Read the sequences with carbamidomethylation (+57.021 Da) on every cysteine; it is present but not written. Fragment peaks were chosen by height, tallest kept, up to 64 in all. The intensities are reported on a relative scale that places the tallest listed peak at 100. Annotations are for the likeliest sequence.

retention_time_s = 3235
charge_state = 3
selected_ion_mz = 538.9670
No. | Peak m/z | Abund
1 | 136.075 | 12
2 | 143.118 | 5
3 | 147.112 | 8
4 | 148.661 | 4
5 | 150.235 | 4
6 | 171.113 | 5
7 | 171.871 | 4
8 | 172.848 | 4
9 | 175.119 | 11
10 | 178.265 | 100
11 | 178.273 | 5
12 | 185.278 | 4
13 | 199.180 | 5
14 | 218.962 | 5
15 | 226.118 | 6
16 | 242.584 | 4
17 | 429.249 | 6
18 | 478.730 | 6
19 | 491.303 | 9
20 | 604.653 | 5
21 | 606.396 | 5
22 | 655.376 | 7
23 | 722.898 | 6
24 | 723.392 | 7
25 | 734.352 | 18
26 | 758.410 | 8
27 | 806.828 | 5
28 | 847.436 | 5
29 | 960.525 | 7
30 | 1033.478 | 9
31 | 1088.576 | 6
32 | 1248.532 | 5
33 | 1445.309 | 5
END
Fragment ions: 147.112 -> y1 +K | 734.352 -> y6 | 847.436 -> y7 +I | 960.525 -> y8 +L | 1088.576 -> y9 +Q | 722.898 -> y12(2+) +DKI | 758.410 -> y13(2+) +A | 171.113 -> b2 +VA | 655.376 -> b6 | 143.118 -> a2
What it could be:
- VADKIQLINNMLDK (confident)
Mods: none; Chemical formula: C70H123N19O22S; Monoisotopic mass: 1613.8811 Da; Precursor error: -1.2 ppm; Matched intensity: 25%; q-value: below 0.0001; Measured neutral mass: 1613.879 Da

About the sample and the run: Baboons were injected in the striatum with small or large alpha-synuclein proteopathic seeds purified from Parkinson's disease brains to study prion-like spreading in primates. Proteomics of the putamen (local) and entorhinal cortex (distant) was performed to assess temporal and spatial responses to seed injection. Conditions of this sample: organism: Papio (baboon). The peptides come from proteins digested with trypsin. Spectra were recorded on Orbitrap Fusion Lumos using HCD fragmentation.